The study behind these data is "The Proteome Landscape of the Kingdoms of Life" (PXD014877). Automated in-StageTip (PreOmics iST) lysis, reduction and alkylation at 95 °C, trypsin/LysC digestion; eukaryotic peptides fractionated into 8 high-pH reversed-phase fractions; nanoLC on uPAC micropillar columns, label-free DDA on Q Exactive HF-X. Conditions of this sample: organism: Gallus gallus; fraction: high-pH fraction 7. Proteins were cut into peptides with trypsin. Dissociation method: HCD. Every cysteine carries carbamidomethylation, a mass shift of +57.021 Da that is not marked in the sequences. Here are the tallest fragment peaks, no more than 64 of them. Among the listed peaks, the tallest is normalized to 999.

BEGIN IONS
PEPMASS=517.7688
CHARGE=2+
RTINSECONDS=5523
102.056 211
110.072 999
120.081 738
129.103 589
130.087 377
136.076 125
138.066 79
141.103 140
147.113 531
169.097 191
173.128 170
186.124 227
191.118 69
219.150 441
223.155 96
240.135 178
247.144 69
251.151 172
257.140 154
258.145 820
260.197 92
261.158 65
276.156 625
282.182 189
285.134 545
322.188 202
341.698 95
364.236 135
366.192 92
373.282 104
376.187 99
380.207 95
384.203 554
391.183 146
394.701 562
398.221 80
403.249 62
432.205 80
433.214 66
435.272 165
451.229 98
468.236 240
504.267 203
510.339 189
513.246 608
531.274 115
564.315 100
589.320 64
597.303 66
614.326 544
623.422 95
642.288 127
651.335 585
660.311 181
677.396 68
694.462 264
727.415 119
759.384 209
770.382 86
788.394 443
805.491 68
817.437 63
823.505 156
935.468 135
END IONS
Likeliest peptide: VFHFLDEK
Estimated probability: 0.99
Competing matches: none
Modifications: none; Molecular formula: C50H71N11O13; Calculated mass: 1033.5233 Da; Mass error: -0.2 ppm; Intensity explained: 68%; Precursor neutral mass: 1033.523 Da; Order taken from the database: none
What each peak is: imm. E at 102.06, imm. H at 110.07, imm. F at 120.08, y(1)-H2O at 129.10, y(1)-NH3 at 130.09, y(1) at 147.11, a(2) at 219.15, b(2) at 247.14, internal FH-CO at 257.14, y(2)-H2O at 258.15, internal FL at 261.16, y(2) at 276.16, internal FH at 285.13, b(3)-H2O at 366.19, internal FLD at 376.19, b(3) at 384.20, y(3) at 391.18, y(6)++ at 394.70, internal HFL at 398.22, internal FHF at 432.21, y(7)++ at 468.24, y(4) at 504.27, internal HFLD at 513.25, b(4) at 531.27, y(5) at 651.34, b(6) at 759.38, y(6)-H2O at 770.38, y(6) at 788.39, y(7) at 935.47